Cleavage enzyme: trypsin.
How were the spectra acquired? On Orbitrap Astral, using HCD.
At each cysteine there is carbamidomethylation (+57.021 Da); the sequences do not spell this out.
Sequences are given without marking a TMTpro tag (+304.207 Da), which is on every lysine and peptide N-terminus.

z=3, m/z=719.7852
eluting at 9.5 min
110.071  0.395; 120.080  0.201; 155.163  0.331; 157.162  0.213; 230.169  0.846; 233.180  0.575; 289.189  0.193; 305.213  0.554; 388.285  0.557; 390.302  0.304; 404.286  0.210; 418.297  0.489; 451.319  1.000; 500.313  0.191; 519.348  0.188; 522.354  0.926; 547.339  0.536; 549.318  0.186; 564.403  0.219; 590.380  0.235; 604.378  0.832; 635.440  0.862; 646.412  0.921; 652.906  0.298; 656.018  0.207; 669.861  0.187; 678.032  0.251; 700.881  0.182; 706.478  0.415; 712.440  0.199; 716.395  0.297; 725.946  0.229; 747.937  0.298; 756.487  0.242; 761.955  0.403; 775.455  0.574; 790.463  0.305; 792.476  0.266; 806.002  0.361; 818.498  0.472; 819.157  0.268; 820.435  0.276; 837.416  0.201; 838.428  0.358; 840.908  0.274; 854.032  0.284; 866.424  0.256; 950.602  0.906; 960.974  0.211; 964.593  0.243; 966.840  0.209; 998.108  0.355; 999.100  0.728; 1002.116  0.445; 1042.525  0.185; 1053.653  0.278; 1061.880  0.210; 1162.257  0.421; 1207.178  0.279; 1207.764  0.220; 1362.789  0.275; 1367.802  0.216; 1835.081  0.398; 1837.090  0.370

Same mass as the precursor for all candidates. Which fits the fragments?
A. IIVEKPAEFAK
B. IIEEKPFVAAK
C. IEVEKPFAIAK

C, peptide IEVEKPFAIAK. A count of matched b and y ions gives 5 for A, 5 for B and 17 for C.

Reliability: 99%
Peaks accounted for: [(451.319, "y(1)"), (522.354, "y(2)"), (635.440, "y(3)"), (706.478, "y(4)"), (950.602, "y(6)"), (756.487, "y(8)(2+)"), (806.002, "y(9)(2+)"), (418.297, "b(1)"), (547.339, "b(2)"), (646.412, "b(3)"), (775.455, "b(4)"), (1207.764, "b(5)"), (604.378, "b(5)(2+)"), (652.906, "b(6)(2+)"), (761.955, "b(8)(2+)"), (818.498, "b(9)(2+)"), (854.032, "b(10)(2+)"), (390.302, "a(1)"), (519.348, "a(2)"), (790.463, "internal EVEK"), (120.080, "immonium F"), (305.213, "whole tag")]